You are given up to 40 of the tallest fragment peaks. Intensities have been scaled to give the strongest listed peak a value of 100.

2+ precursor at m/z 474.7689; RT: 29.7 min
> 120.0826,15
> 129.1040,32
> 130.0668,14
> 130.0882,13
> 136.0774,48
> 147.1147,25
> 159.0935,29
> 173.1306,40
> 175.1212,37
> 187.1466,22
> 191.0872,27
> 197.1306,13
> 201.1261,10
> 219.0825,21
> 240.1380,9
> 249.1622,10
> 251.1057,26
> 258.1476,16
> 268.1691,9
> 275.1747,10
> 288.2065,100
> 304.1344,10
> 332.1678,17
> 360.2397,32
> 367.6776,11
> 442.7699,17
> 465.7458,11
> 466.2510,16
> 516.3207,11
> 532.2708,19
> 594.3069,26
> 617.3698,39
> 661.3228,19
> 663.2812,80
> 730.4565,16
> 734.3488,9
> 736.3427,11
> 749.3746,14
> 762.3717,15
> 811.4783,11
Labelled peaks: 129.10 -> y1-18; 130.09 -> y1-17; 147.11 -> y1; 191.09 -> a2; 219.08 -> b2; 268.17 -> b3-64; 332.17 -> b3; 442.77 -> precursor-64^2; 466.25 -> precursor-17^2; 516.32 -> y5; 617.37 -> y6; 730.46 -> y7
Best candidate: M(ox)AITAAQVK, 95%
Formula: C40H73N11O13S | Share of listed intensity explained: 27% | Cleavages seen: 4 of 8 | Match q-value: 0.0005

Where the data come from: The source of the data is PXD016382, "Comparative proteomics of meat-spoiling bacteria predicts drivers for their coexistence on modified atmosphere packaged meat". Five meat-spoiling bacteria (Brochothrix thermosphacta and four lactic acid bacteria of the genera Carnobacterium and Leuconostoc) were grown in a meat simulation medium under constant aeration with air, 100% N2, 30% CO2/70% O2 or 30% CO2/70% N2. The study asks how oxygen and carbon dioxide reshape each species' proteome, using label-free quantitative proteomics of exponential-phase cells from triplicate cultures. Recorded for this sample: material: bacterial cells; medium: meat simulation medium; time: exponential growth phase. Protein cleavage by trypsin. Instrument: Q Exactive HF-X; fragmentation: HCD.